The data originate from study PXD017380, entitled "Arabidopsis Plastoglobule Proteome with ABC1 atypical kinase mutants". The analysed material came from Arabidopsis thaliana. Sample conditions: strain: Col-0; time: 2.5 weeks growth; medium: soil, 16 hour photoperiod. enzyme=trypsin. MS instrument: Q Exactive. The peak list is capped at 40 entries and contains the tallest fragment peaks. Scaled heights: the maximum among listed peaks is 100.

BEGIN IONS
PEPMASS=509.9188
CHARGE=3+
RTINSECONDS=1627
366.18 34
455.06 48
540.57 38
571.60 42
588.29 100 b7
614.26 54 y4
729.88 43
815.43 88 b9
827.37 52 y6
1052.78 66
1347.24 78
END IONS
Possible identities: {"AGHPPGAINVEM[+15.9949]YR": "90%"}
Molecular formula: C66H102N20O20S | Explained intensity: 46% | Backbone bonds with an ion: 4 of 13 | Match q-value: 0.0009 | Protein match: Rhodanese-like domain-containing protein 14, chloroplastic (At4g27700, Q94A65) | Protein positions: 104-117